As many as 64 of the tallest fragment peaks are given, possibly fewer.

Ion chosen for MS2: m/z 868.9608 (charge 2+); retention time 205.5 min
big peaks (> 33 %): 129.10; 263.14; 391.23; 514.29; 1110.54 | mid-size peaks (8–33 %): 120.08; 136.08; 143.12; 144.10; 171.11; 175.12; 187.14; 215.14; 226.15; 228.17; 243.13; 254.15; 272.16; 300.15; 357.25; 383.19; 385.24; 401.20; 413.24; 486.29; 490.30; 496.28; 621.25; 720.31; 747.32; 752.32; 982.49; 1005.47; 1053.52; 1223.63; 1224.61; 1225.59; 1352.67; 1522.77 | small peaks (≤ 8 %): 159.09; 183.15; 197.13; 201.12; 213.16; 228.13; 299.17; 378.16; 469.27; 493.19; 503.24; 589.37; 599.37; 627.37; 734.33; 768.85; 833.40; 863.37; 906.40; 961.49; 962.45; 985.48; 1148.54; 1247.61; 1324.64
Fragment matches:
m/z 263.14: y2 +PF
m/z 391.23: y3 +K
m/z 490.30: y4 +V
m/z 589.37: y5 +V
m/z 982.49: y8 +DDY
m/z 1053.52: y9 +A
m/z 1110.54: y10 +G
m/z 1223.63: y11 +L
m/z 1352.67: y12 +E
m/z 1522.77: y14 +GL
m/z 215.14: b2 +IT
m/z 272.16: b3 +G
m/z 385.24: b4 +L
m/z 514.29: b5 +E
m/z 627.37: b6 +L
m/z 985.48: b10
m/z 1148.54: b11 +Y
m/z 1247.61: b12 +V
m/z 197.13: b2-H2O
m/z 254.15: b3-H2O
m/z 496.28: b5-H2O
m/z 187.14: a2
m/z 357.25: a4
m/z 486.29: a5
m/z 599.37: a6
m/z 143.12: GL-CO internal
m/z 171.11: GL internal
m/z 226.15: KP internal
m/z 228.17: VK internal
m/z 243.13: LE internal
m/z 300.15: GLE internal
m/z 378.16: DYV internal
m/z 401.20: TGLE internal
m/z 413.24: GLEL internal
m/z 493.19: DDYV internal
m/z 120.08: immonium F
m/z 136.08: immonium Y
Top candidate: ITGLELGADDYVVKPF 99%
PTMs: none; Intensity explained: 71%; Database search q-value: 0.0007; Neutral mass: 1735.907 Da

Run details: Sample details: organism: Synechococcus; treatment: cyanophage infection. Digestion: trypsin. Setup: Q Exactive, HCD.